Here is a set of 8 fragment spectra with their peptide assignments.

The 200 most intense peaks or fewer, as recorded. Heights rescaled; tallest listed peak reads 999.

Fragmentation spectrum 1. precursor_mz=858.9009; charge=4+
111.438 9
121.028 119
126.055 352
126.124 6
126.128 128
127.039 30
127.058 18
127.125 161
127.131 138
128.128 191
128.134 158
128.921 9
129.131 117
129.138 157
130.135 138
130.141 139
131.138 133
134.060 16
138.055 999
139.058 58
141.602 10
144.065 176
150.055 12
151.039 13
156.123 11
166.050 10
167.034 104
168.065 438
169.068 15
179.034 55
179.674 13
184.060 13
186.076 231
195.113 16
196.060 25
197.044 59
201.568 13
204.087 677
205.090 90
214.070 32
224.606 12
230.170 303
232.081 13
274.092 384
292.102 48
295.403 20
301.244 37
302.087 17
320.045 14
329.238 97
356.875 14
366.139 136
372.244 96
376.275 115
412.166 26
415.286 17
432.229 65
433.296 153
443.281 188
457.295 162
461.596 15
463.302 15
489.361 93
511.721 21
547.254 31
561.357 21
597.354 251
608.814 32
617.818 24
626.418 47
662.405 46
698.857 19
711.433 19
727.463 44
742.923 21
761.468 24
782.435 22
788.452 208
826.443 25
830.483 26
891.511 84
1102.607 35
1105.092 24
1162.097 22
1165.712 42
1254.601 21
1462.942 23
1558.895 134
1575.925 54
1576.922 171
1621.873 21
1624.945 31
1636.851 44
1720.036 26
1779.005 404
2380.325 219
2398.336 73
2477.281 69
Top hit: (tmt)-VQPFNVTQGK(tmt) carrying about 1857 Da of N-glycan of unsettled composition
Match probability: 90%
Measured neutral mass: 3431.574 Da
Ions assigned: 376.275 y1, 433.296 y2, 561.357 y3, 662.405 y4, 761.468 y5, 329.238 b1, 457.295 b2, 415.286 y2-H2O, 1102.607 y8-NH3, 301.244 a1, 138.055 HexNAc fragment oxonium, 144.065 HexNAc fragment oxonium, 168.065 HexNAc-2H2O oxonium, 186.076 HexNAc-H2O oxonium, 204.087 HexNAc oxonium, 274.092 NeuAc-H2O oxonium, 292.102 NeuAc oxonium, 366.139 HexHexNAc oxonium, 617.818 Y5⁴⁺, 1575.925 Y0, 1779.005 Y1, 230.170 intact tag, 126.124 reporter ion, 126.128 reporter ion, 127.125 reporter ion, 127.131 reporter ion, 128.128 reporter ion, 128.134 reporter ion, 129.131 reporter ion, 129.138 reporter ion, 130.135 reporter ion, 130.141 reporter ion, 131.138 reporter ion, 139.058 HexNAc fragment oxonium 13C, 169.068 HexNAc-2H2O oxonium 13C, 205.090 HexNAc oxonium 13C

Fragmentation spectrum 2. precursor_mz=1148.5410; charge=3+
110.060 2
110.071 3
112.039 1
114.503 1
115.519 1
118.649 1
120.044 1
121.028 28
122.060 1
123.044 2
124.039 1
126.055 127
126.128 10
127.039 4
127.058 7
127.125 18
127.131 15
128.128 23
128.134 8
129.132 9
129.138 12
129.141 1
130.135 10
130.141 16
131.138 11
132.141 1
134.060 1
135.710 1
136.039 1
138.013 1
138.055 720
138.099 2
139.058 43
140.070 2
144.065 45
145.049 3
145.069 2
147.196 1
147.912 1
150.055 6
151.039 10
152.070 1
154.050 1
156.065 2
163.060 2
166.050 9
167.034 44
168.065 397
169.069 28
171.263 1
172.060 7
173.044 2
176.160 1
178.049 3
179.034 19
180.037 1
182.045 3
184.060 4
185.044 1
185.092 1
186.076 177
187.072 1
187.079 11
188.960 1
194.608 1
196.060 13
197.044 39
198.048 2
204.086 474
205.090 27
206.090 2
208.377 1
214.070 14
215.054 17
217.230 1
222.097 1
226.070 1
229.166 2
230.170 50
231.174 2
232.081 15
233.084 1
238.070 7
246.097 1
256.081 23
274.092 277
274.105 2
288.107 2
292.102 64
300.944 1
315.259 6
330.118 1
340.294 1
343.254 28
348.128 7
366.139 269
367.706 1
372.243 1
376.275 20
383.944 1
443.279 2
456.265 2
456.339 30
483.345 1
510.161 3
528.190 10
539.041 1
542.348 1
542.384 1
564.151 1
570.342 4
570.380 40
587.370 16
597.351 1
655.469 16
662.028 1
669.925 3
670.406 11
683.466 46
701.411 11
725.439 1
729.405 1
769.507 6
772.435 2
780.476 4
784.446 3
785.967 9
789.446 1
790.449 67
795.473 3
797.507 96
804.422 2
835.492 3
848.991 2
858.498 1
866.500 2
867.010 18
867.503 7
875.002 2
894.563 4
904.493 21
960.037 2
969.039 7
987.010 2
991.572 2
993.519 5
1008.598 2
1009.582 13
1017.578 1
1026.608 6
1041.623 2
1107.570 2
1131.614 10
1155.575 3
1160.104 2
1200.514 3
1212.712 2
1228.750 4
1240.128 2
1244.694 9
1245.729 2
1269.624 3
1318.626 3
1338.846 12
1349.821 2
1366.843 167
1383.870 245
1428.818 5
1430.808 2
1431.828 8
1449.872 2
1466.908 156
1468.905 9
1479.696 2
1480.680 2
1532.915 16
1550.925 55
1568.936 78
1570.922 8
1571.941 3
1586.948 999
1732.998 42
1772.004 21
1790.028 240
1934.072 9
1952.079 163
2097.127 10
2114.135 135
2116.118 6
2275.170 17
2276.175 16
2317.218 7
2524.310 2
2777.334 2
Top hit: (tmt)-LLNINPN(HexNAc4Hex5Fuc1NeuAc1)K(tmt)
Match probability: 90%
Molecular formula: C136[13C]8H241N19[15N]2O73
Calculated monoisotopic mass: 3442.6001 Da
Measured neutral mass: 3442.601 Da
Ions assigned: 376.275 y1, 587.370 y3, 701.411 y4, 343.254 b1, 456.339 b2, 570.380 b3, 683.466 b4, 797.507 b5, 655.469 a4, 769.507 a5, 138.055 HexNAc fragment oxonium, 144.065 HexNAc fragment oxonium, 168.065 HexNAc-2H2O oxonium, 186.076 HexNAc-H2O oxonium, 204.086 HexNAc oxonium, 274.092 NeuAc-H2O oxonium, 292.102 NeuAc oxonium, 366.139 HexHexNAc oxonium, 528.190 Hex2HexNAc oxonium, 867.010 Y1+Fuc²⁺, 1383.870 Y0, 1586.948 Y1, 1732.998 Y1+Fuc, 1790.028 Y2, 1952.079 Y3, 2114.135 Y4, 230.170 intact tag, 126.128 reporter ion, 127.125 reporter ion, 127.131 reporter ion, 128.128 reporter ion, 128.134 reporter ion, 129.132 reporter ion, 129.138 reporter ion, 129.141 reporter ion, 130.135 reporter ion, 130.141 reporter ion, 131.138 reporter ion, 132.141 reporter ion 13C, 139.058 HexNAc fragment oxonium 13C, 145.069 HexNAc fragment oxonium 13C, 169.069 HexNAc-2H2O oxonium 13C, 187.079 HexNAc-H2O oxonium 13C, 205.090 HexNAc oxonium 13C, 231.174 intact tag 13C

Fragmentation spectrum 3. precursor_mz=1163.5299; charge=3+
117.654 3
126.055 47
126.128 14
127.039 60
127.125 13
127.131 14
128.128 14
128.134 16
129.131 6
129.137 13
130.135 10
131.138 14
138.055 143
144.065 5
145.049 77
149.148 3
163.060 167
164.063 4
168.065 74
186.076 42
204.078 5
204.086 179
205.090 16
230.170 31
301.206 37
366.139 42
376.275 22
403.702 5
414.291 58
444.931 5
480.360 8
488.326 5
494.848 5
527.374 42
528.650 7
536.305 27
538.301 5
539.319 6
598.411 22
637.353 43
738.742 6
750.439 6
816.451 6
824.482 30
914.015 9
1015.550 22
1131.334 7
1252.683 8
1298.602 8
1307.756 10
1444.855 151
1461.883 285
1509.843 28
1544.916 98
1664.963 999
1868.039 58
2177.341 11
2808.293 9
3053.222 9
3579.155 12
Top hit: (tmt)-AIIAN(HexNAc2Hex10)LTC(cam)K(tmt)
Match probability: 90%
Molecular formula: C135[13C]8H244N16[15N]2O77S
Calculated monoisotopic mass: 3487.5661 Da
Measured neutral mass: 3487.568 Da
Ions assigned: 376.275 y1, 536.305 y2, 637.353 y3, 301.206 b1, 414.291 b2, 527.374 b3, 598.411 b4, 138.055 HexNAc fragment oxonium, 168.065 HexNAc-2H2O oxonium, 186.076 HexNAc-H2O oxonium, 204.086 HexNAc oxonium, 366.139 HexHexNAc oxonium, 1015.550 Y3²⁺, 1461.883 Y0, 1664.963 Y1, 1868.039 Y2, 230.170 intact tag, 126.128 reporter ion, 127.125 reporter ion, 127.131 reporter ion, 128.128 reporter ion, 128.134 reporter ion, 129.131 reporter ion, 129.137 reporter ion, 130.135 reporter ion, 131.138 reporter ion, 205.090 HexNAc oxonium 13C

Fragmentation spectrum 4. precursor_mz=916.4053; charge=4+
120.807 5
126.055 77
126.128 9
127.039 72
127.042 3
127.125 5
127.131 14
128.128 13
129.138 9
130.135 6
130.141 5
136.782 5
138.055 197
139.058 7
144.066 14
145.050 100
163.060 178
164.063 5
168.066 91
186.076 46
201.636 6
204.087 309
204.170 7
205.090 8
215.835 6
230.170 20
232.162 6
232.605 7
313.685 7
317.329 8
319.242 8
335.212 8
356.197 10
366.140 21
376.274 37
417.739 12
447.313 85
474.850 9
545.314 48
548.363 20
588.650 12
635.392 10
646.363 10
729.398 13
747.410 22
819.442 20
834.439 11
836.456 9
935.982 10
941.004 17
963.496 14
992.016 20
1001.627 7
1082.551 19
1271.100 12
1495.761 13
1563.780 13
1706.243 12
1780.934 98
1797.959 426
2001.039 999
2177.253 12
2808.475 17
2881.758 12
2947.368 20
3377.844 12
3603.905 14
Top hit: (tmt)-LSDTTSQSN(HexNAc2Hex9)STAK(tmt)
Match probability: 90%
Molecular formula: C138[13C]8H246N20[15N]2O84
Calculated monoisotopic mass: 3661.5863 Da
Measured neutral mass: 3661.592 Da
Ions assigned: 376.274 y1, 447.313 y2, 548.363 y3, 545.314 b3, 646.363 b4, 747.410 b5, 834.439 b6, 819.442 y6-NH3, 729.398 b5-H2O, 138.055 HexNAc fragment oxonium, 144.066 HexNAc fragment oxonium, 168.066 HexNAc-2H2O oxonium, 186.076 HexNAc-H2O oxonium, 204.087 HexNAc oxonium, 366.140 HexHexNAc oxonium, 1797.959 Y0, 2001.039 Y1, 230.170 intact tag, 126.128 reporter ion, 127.125 reporter ion, 127.131 reporter ion, 128.128 reporter ion, 129.138 reporter ion, 130.135 reporter ion, 130.141 reporter ion, 139.058 HexNAc fragment oxonium 13C, 205.090 HexNAc oxonium 13C

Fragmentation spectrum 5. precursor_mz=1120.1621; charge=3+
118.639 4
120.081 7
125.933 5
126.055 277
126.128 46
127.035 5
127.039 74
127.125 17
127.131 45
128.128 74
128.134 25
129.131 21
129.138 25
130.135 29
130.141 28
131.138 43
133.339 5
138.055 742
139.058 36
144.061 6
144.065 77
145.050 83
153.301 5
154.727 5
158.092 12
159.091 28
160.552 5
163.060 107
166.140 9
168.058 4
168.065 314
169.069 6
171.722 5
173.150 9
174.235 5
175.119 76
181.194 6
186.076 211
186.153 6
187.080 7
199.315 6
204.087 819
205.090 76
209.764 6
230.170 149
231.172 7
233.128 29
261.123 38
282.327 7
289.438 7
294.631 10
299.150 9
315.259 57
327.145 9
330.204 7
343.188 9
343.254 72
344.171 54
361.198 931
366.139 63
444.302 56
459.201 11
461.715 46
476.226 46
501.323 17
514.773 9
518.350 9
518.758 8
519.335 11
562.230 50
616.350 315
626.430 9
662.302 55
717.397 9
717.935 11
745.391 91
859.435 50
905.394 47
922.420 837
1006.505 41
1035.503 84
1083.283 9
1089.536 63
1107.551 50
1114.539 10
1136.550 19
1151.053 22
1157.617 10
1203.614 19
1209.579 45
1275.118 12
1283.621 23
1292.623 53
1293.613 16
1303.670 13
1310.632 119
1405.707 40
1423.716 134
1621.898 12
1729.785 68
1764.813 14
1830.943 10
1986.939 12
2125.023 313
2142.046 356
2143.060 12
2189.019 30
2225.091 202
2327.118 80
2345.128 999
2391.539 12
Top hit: (tmt)-LTGDEN(HexNAc2Hex5)FTIPYWDWR
Match probability: 90%
Molecular formula: C144[13C]4H217N24[15N]O63
Calculated monoisotopic mass: 3357.4650 Da
Measured neutral mass: 3357.464 Da
Ions assigned: 175.119 y1, 361.198 y2, 476.226 y3, 662.302 y4, 922.420 y6, 461.715 y6²⁺, 1035.503 y7, 1136.550 y8, 1283.621 y9, 343.254 b1, 444.302 b2, 501.323 b3, 616.350 b4, 745.391 b5, 859.435 b6, 1006.505 b7, 1107.551 b8, 158.092 y1-NH3, 343.188 y2-H2O, 344.171 y2-NH3, 459.201 y3-NH3, 905.394 y6-NH3, 1089.536 b8-H2O, 1203.614 b9-NH3, 315.259 a1, 717.397 a5, 138.055 HexNAc fragment oxonium, 144.065 HexNAc fragment oxonium, 168.065 HexNAc-2H2O oxonium, 186.076 HexNAc-H2O oxonium, 204.087 HexNAc oxonium, 366.139 HexHexNAc oxonium, 2142.046 Y0, 2345.128 Y1, 233.128 int(PY-CO), 261.123 int(PY), 562.230 int(PYWD), 159.091 imm(W), 230.170 intact tag, 126.128 reporter ion, 127.125 reporter ion, 127.131 reporter ion, 128.128 reporter ion, 128.134 reporter ion, 129.131 reporter ion, 129.138 reporter ion, 130.135 reporter ion, 130.141 reporter ion, 131.138 reporter ion, 139.058 HexNAc fragment oxonium 13C, 169.069 HexNAc-2H2O oxonium 13C, 187.080 HexNAc-H2O oxonium 13C, 205.090 HexNAc oxonium 13C, 231.172 intact tag 13C, 2143.060 Y0 13C

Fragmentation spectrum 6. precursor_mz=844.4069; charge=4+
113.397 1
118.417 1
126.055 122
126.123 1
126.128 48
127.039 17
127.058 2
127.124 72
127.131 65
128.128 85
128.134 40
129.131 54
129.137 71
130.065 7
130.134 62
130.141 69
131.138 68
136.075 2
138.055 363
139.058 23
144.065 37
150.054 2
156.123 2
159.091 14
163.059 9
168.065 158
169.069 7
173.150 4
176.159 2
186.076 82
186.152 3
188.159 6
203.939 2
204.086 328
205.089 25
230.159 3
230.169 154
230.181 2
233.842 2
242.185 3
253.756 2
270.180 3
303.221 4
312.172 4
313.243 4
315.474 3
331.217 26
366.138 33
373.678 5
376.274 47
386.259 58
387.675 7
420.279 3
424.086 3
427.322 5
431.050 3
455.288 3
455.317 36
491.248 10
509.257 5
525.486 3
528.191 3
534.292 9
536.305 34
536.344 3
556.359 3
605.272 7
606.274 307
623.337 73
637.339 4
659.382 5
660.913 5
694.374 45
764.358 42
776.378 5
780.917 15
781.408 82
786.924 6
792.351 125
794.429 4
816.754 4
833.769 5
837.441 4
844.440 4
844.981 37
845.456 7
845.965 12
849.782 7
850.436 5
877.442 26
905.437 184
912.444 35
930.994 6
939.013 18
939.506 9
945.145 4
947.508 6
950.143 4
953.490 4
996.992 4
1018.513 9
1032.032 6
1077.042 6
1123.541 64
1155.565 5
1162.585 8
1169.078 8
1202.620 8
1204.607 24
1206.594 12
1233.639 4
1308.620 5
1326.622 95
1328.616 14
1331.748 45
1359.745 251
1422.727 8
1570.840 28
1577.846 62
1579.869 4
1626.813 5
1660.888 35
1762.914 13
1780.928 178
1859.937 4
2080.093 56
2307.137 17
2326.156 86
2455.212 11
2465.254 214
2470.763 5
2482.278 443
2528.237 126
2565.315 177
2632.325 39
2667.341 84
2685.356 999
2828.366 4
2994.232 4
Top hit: (tmt)-TC(cam)DWLPK(tmt)PN(HexNAc2Hex3)MSASC(cam)K(tmt)
Match probability: 90%
Molecular formula: C133[13C]12H235N26[15N]3O55S3
Calculated monoisotopic mass: 3373.5959 Da
Measured neutral mass: 3373.598 Da
Ions assigned: 376.274 y1, 536.305 y2, 623.337 y3, 694.374 y4, 781.408 y5, 912.444 y6, 1123.541 y8, 1577.846 y10, 939.013 y12²⁺, 331.217 b1, 606.274 b3, 792.351 b4, 905.437 b5, 1359.745 b7, 1570.840 b9, 780.917 y10-NH3²⁺, 764.358 a4, 877.442 a5, 1331.748 a7, 138.055 HexNAc fragment oxonium, 144.065 HexNAc fragment oxonium, 168.065 HexNAc-2H2O oxonium, 186.076 HexNAc-H2O oxonium, 204.086 HexNAc oxonium, 366.138 HexHexNAc oxonium, 2482.278 Y0, 2685.356 Y1, 427.322 int(PK(tmt)-CO), 455.317 int(PK(tmt)), 159.091 imm(W), 230.169 intact tag, 126.123 reporter ion, 126.128 reporter ion, 127.124 reporter ion, 127.131 reporter ion, 128.128 reporter ion, 128.134 reporter ion, 129.131 reporter ion, 129.137 reporter ion, 130.134 reporter ion, 130.141 reporter ion, 131.138 reporter ion, 139.058 HexNAc fragment oxonium 13C, 169.069 HexNAc-2H2O oxonium 13C, 205.089 HexNAc oxonium 13C, 939.506 y12²⁺ 13C

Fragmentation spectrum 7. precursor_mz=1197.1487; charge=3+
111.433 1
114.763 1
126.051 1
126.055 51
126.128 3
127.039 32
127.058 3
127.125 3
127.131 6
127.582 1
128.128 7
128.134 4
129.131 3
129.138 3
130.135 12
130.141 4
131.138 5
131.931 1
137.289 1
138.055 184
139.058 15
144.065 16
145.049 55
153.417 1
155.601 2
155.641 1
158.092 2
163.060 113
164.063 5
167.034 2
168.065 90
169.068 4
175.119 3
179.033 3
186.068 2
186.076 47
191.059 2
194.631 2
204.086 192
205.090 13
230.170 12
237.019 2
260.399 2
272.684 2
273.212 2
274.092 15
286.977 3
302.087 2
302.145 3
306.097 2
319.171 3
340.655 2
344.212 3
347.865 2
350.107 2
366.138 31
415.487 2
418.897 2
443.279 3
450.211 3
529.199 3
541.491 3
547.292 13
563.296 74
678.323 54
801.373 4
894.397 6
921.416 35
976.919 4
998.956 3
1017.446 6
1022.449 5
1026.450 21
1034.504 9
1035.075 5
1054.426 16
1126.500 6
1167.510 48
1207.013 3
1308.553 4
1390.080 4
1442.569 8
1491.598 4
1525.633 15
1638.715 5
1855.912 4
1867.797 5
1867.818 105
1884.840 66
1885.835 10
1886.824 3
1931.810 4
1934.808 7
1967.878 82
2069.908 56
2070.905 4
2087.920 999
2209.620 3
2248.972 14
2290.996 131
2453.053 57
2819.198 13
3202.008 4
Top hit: (tmt)-N(HexNAc2Hex8)VC(cam)DIC(cam)TDDLMGSR with an M+2 precursor
Match probability: 90%
Molecular formula: C135[13C]4H232N23[15N]O78S3
Calculated monoisotopic mass: 3586.4192 Da
Measured neutral mass: 3588.424 Da (M+2 peak)
Ions assigned: 563.296 y5, 678.323 y6, 1054.426 y9, 1167.510 y10, 138.055 HexNAc fragment oxonium, 144.065 HexNAc fragment oxonium, 168.065 HexNAc-2H2O oxonium, 186.076 HexNAc-H2O oxonium, 204.086 HexNAc oxonium, 366.138 HexHexNAc oxonium, 1884.840 Y0, 2087.920 Y1, 2290.996 Y2, 2453.053 Y3, 230.170 intact tag, 126.128 reporter ion, 127.125 reporter ion, 127.131 reporter ion, 128.128 reporter ion, 128.134 reporter ion, 129.131 reporter ion, 129.138 reporter ion, 130.135 reporter ion, 130.141 reporter ion, 131.138 reporter ion, 139.058 HexNAc fragment oxonium 13C, 169.068 HexNAc-2H2O oxonium 13C, 205.090 HexNAc oxonium 13C, 1885.835 Y0 13C, 1886.824 Y0 13C2

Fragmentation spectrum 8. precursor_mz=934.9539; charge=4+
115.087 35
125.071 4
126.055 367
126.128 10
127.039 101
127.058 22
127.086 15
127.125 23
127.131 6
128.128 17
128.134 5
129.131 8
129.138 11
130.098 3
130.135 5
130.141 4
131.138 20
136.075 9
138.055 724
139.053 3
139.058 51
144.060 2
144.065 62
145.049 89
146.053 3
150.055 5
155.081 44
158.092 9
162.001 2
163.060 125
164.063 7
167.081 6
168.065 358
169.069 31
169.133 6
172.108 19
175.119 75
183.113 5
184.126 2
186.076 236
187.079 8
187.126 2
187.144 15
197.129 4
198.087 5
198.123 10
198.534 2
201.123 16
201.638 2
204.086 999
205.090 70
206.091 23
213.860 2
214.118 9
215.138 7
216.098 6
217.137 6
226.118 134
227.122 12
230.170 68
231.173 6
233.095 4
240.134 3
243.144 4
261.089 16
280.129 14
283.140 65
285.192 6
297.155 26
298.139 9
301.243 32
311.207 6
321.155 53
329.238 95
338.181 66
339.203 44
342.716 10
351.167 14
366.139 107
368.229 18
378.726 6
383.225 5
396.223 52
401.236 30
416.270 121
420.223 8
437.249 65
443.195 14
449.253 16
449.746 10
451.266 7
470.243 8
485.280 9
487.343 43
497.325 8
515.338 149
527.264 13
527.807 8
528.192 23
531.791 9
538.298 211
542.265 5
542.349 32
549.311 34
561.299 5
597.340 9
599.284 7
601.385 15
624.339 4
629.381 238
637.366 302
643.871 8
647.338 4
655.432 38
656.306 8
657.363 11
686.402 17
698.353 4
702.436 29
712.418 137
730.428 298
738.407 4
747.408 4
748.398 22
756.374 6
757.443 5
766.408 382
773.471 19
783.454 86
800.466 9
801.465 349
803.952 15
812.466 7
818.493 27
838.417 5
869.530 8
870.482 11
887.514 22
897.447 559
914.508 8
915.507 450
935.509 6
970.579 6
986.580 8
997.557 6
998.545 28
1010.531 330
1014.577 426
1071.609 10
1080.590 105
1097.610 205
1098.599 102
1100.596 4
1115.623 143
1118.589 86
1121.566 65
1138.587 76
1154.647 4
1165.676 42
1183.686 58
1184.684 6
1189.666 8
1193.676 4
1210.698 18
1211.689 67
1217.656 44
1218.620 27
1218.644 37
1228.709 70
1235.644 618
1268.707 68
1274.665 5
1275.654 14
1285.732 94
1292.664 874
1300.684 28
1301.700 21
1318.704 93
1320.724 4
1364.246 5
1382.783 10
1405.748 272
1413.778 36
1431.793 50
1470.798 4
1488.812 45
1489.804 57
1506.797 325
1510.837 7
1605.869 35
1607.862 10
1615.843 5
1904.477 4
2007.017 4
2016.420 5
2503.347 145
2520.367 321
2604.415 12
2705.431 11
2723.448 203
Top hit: (tmt)-VSVNTAN(HexNAc2Hex5)VTLGPQLMEVTVYR
Match probability: 90%
Molecular formula: C154[13C]4H263N30[15N]O69S
Calculated monoisotopic mass: 3735.7849 Da
Measured neutral mass: 3735.786 Da
Ions assigned: 175.119 y1, 338.181 y2, 437.249 y3, 538.298 y4, 637.366 y5, 766.408 y6, 897.447 y7, 1010.531 y8, 1138.587 y9, 1235.644 y10, 1292.664 y11, 1405.748 y12, 1506.797 y13, 1605.869 y14, 329.238 b1, 416.270 b2, 515.338 b3, 629.381 b4, 730.428 b5, 801.465 b6, 915.507 b7, 1014.577 b8, 1115.623 b9, 1228.709 b10, 1285.732 b11, 321.155 y2-NH3, 748.398 y6-H2O, 1121.566 y9-NH3, 1218.620 y10-NH3, 712.418 b5-H2O, 783.454 b6-H2O, 1097.610 b9-H2O, 1098.599 b9-NH3, 1210.698 b10-H2O, 1211.689 b10-NH3, 1268.707 b11-NH3, 301.243 a1, 487.343 a3, 601.385 a4, 702.436 a5, 773.471 a6, 887.514 a7, 986.580 a8, 138.055 HexNAc fragment oxonium, 144.065 HexNAc fragment oxonium, 168.065 HexNAc-2H2O oxonium, 186.076 HexNAc-H2O oxonium, 204.086 HexNAc oxonium, 366.139 HexHexNAc oxonium, 528.192 Hex2HexNAc oxonium, 2520.367 Y0, 2723.448 Y1, 127.086 int(GP-CO), 155.081 int(GP), 183.113 int(VT-H2O), 187.144 int(TL-CO), 197.129 int(TL-H2O), 198.087 int(NT-H2O), 198.123 int(PQ-CO), 201.123 int(VT), 214.118 int(VN), 215.138 int(TL), 216.098 int(NT), 226.118 int(PQ), 233.095 int(ME-CO), 261.089 int(ME), 283.140 int(GPQ), 339.203 int(PQL), 396.223 int(LGPQ), 470.243 int(PQLM), 599.284 int(PQLME), 698.353 int(PQLMEV), 230.170 intact tag, 126.128 reporter ion, 127.125 reporter ion, 127.131 reporter ion, 128.128 reporter ion, 128.134 reporter ion, 129.131 reporter ion, 129.138 reporter ion, 130.135 reporter ion, 130.141 reporter ion, 131.138 reporter ion, 139.058 HexNAc fragment oxonium 13C, 169.069 HexNAc-2H2O oxonium 13C, 187.079 HexNAc-H2O oxonium 13C, 205.090 HexNAc oxonium 13C, 206.091 HexNAc oxonium 13C2, 227.122 int(PQ) 13C, 231.173 intact tag 13C

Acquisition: Organism: Homo sapiens. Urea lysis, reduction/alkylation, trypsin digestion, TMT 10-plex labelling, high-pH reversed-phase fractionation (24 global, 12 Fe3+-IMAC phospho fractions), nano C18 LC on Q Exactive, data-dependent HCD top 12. The enzyme used for digestion was trypsin. Run on Q Exactive. Charge deconvolution was applied to those fragments whose charge was readable.